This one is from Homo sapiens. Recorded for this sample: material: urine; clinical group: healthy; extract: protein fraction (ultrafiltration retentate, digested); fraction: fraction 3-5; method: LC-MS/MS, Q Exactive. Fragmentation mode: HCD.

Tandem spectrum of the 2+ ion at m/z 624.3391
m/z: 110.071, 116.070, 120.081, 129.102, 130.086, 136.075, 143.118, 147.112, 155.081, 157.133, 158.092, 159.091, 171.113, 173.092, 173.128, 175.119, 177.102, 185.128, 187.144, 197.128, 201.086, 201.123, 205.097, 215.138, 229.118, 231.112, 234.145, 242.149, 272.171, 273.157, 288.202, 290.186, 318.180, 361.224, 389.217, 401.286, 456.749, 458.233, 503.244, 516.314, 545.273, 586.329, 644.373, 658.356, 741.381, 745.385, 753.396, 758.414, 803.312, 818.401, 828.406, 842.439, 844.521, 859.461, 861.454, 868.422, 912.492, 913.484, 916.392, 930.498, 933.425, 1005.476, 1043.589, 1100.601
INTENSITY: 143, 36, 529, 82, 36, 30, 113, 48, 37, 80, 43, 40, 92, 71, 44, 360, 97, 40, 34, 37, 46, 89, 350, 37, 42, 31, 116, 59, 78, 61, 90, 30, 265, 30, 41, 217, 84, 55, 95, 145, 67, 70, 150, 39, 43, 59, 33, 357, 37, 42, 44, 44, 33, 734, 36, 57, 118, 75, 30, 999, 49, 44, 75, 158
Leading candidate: FGIATNQDLIR (confidence 0.99)
Modifications: none | Chemical formula: C55H90N16O17 | Monoisotopic mass: 1246.6670 Da | Matched intensity: 76% | Cleavages seen: 10 of 10 | From protein: Hemicentin-1 (HMCN1, Q96RW7) | Measured neutral mass: 1246.664 Da | Order taken from the database: none
Peak labels: y1 = 175.119, y2 = 288.202, y3 = 401.286, y4 = 516.314, y5 = 644.373, y6 = 758.414, y7 = 859.461, y8 = 930.498, y9 = 1043.589, y10 = 1100.601, b2 = 205.097, b3 = 318.180, b4 = 389.217, y1-NH3 = 158.092, y6-NH3 = 741.381, y7-NH3 = 842.439, y8-H2O = 912.492, y8-H2O^2 = 456.749, a2 = 177.102, a3 = 290.186, a4 = 361.224, internal GI-CO = 143.118, internal AT-H2O = 155.081, internal IA-CO = 157.133, internal GI = 171.113, internal AT = 173.092, internal IA = 185.128, internal DL-CO = 201.123, internal DL = 229.118, internal GIA = 242.149, immonium F = 120.081